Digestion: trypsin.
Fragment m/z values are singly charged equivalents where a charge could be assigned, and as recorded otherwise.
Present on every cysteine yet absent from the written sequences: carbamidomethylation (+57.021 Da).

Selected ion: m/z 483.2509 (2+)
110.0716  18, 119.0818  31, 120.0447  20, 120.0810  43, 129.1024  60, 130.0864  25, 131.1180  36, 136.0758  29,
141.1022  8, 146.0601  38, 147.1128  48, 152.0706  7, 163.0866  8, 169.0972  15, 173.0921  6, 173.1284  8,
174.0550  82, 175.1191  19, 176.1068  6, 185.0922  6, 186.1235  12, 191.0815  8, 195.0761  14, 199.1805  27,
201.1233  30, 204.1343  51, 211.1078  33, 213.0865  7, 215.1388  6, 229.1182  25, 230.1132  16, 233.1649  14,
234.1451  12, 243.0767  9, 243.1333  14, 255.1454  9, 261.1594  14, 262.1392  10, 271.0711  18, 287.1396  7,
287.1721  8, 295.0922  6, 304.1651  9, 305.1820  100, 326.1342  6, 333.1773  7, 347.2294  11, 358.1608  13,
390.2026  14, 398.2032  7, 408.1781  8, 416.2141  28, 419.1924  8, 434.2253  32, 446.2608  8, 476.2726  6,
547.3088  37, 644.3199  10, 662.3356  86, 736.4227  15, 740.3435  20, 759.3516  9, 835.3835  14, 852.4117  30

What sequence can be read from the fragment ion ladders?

With m/z 483.2509 and charge 2+, the precursor has a neutral mass of 964.487 Da.

y ions, from the C-terminus, starting at water plus a proton (19.018):
y1 147.1128: +128.0950 = K
y2 204.1343: +57.0215 = G
y3 305.1820: +101.0477 = T
y4 434.2253: +129.0433 = E
y5 547.3088: +113.0835 = L/I
y6 662.3356: +115.0268 = D
y7 852.4117: +190.0761 = W(+3.99)
The gap from the last y ion to the whole peptide (MH+) is 113.08, which corresponds to L/I

From a start of one proton (1.007), the b ions read from the N-terminal end:
b2 304.1651: +303.1578 = possibly F + R (order not shown)
b3 419.1924: +115.0273 = D

LW[+3.9949]DLETGK is the matched peptide, and its calculated mass is 964.487 Da. The mass differences alone cannot distinguish L from I.

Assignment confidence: probable
Fragment ions: y(3) (305.1820); y(6) (662.3356); y(1)-H2O (129.1024); y(2) (204.1343); y(1) (147.1128); y(5) (547.3088); y(4) (434.2253); y(7) (852.4117); y(4)-H2O (416.2141); y(1)-NH3 (130.0864); y(7)-NH3 (835.3835); int DLE (358.1608); y(2)-H2O (186.1235); y(6)-H2O (644.3199); b(2) (304.1651); b(3) (419.1924); y(3)-H2O (287.1721)